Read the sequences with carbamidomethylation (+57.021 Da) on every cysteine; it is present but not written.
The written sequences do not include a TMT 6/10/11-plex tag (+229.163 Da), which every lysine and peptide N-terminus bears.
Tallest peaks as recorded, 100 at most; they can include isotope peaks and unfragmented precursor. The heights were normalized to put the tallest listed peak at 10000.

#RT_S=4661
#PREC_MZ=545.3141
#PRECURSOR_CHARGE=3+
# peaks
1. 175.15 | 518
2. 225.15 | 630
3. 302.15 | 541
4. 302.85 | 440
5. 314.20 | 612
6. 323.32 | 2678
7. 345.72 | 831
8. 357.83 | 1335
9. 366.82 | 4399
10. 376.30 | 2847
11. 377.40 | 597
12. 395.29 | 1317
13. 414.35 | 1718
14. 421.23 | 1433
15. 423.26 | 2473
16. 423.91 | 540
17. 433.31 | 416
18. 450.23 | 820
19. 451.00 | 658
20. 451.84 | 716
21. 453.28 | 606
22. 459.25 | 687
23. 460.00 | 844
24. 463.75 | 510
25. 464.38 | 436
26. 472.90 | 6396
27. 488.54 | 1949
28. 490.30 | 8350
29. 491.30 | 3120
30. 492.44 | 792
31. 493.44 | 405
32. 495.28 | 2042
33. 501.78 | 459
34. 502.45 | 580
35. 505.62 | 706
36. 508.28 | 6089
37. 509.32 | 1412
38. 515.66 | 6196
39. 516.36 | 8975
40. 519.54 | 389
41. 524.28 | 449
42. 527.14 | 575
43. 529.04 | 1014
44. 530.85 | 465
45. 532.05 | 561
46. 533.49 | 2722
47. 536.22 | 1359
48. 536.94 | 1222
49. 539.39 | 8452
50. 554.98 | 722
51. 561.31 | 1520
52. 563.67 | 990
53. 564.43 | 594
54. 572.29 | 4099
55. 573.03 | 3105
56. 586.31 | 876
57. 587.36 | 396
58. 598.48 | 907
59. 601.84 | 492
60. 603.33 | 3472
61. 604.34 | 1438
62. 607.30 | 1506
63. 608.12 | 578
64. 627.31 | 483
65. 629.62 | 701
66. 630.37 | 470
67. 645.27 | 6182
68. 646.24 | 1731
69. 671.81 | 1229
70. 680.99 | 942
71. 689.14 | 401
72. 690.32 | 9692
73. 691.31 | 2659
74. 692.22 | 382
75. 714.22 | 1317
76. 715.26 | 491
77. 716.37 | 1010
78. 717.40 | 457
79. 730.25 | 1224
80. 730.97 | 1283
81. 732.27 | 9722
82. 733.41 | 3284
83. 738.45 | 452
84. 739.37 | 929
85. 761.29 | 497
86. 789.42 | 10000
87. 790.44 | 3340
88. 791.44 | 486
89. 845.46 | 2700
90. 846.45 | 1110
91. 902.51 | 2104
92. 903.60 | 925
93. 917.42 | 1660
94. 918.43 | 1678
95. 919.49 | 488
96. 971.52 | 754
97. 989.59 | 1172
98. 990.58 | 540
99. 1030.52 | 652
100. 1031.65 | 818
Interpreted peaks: [(175.15, "y1+ +R"), (421.23, "y3+ +FV"), (508.28, "y4+ +S"), (645.27, "y5+ +H"), (323.32, "y5++"), (732.27, "y6+ +S"), (366.82, "y6++"), (845.46, "y7+ +I"), (423.26, "y7++"), (472.90, "y8++ +V"), (561.31, "b3+ +ALF"), (690.32, "b4+ +E"), (789.42, "b5+ +V"), (902.51, "b6+ +I"), (451.84, "b6++"), (989.59, "b7+ +S"), (495.28, "b7++"), (563.67, "b8++ +H"), (607.30, "b9++ +S"), (680.99, "b10++ +F"), (730.25, "b11++ +V"), (627.31, "y5-H2O+"), (971.52, "b7-H2O+"), (598.48, "b9-H2O++"), (671.81, "b10-H2O++"), (414.35, "b2+ or y7-H2O++"), (539.39, "prec-H2O+++"), (509.32, "y4+ isotope"), (646.24, "y5+ isotope"), (691.31, "b4+ isotope"), (733.41, "y6+ isotope"), (790.44, "b5+ isotope"), (846.45, "y7+ isotope"), (903.60, "b6+ isotope"), (990.58, "b7+ isotope")]
Plausible peptides:
- ALFEVISHSFVR, 0.99
PTMs: only the fixed ones | Calculated monoisotopic mass: 1632.9191 Da | Matched intensity: 55% | Bonds covered: 9 of 11 | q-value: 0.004 | Neutral mass: 1632.920 Da | Peptide ends: one end was not made by the enzyme

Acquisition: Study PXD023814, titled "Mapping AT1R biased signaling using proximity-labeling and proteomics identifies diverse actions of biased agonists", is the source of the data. The sample derives from Homo sapiens. Recorded for this sample: material: cells (streptavidin-enriched proximity-labeled proteins); genotype: doxycycline-inducible AT1R-APEX overexpression; extract: biotin-streptavidin enrichment; method: TMT multiplexed labeling, Orbitrap. For digestion, trypsin was used. The technique used to fragment the peptides was CID. Fragment masses are of low resolution, good to about 0.5 m/z.